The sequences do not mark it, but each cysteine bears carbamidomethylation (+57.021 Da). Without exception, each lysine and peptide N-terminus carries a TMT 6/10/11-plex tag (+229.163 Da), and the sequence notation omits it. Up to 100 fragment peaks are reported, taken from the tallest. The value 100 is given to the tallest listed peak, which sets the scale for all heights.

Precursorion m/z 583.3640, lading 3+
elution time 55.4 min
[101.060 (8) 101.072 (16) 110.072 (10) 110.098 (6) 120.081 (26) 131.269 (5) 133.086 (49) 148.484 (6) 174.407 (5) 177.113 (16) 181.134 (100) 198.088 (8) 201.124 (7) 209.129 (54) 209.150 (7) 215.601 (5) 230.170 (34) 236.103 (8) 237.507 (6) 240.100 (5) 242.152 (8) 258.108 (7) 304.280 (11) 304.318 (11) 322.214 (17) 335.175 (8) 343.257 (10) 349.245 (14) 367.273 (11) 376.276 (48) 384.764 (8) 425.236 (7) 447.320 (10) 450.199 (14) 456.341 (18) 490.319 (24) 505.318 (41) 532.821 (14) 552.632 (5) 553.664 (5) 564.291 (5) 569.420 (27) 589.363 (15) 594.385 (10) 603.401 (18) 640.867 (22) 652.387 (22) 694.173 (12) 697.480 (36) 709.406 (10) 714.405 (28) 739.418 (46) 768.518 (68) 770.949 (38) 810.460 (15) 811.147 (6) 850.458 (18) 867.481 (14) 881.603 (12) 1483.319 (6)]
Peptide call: LLLQAIQSFEK, probability 99%
Modified residues: only the fixed ones
Formula: C76[13C]8H140N16[15N]2O21
Calculated monoisotopic mass: 1747.0650 Da
Share of listed intensity explained: 40%
Cleavages seen: 10 of 10
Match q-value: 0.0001
Protein match: Inhibitor of nuclear factor kappa-B kinase subunit beta (Ikbkb, Q9QY78)
Protein positions: 593-603
Order not fixed by the main ion series: none
Fragment annotation:
376.276: y(1)
505.318: y(2)
652.387: y(3)
739.418: y(4)
867.481: y(5)
343.257: b(1)
456.341: b(2)
569.420: b(3)
697.480: b(4)
768.518: b(5)
881.603: b(6)
850.458: y(5)-NH3
425.236: y(5)-H2O^2
101.072: immonium Q
120.081: immonium F
230.170: tag ion

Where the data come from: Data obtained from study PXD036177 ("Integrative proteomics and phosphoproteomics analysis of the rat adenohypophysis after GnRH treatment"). This sample is of Rattus norvegicus origin. Sample conditions: material: adenohypophysis; multiplexed conditions: negative control and GnRH (gonadorelin) treated. The sample was digested using trypsin. Run on Q Exactive HF, fragmented with HCD.